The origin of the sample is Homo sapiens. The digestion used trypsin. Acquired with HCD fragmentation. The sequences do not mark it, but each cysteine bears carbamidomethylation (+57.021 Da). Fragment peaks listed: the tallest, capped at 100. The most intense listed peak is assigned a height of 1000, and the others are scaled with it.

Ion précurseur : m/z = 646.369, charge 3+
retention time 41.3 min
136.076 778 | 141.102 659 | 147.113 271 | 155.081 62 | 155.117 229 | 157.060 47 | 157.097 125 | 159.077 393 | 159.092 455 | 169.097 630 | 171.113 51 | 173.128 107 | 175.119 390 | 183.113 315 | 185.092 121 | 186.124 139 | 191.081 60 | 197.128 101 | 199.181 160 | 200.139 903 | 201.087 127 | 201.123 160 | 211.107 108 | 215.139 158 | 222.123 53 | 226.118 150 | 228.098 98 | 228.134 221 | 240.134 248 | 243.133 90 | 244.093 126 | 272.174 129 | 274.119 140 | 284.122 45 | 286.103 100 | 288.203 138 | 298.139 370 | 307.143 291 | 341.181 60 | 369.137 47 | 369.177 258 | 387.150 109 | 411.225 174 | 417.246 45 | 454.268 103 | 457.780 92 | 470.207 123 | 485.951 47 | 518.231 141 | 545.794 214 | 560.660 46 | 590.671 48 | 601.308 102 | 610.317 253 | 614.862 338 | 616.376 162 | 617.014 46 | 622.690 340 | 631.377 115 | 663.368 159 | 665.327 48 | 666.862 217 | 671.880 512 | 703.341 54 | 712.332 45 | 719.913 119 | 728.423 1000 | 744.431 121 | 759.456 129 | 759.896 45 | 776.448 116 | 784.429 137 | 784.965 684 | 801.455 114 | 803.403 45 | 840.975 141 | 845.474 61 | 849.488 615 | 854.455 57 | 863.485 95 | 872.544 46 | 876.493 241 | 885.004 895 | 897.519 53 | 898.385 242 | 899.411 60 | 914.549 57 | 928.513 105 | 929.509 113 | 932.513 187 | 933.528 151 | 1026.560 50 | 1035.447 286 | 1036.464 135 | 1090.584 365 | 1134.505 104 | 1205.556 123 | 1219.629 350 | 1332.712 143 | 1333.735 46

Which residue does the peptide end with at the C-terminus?
Arginine, R.

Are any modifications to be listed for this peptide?
Modifications to report: none.

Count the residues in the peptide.
Number of residues: 18.

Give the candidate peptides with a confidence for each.
APAEILNGKEISAQIRAR
Certainty: 99%
Could also be: -

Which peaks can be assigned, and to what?
ion	m/z
y1+	175.119
y8+	914.549
y8++	457.780
y11++	614.862
y12++	671.880
y13++	728.423
y14++	784.965
y15++	849.488
y16++	885.004
y17++	933.528
y17+++	622.690
b2+	169.097
b3+	240.134
b4+	369.177
y8-NH3+	897.519
y9-NH3+	1026.560
y12-NH3++	663.368
y13-NH3++	719.913
y14-NH3++	776.448
y15-NH3++	840.975
b3-H2O+	222.123
b9-H2O+	876.493
a2+	141.102
a4+	341.181
int PAE	298.139
int PAEI	411.225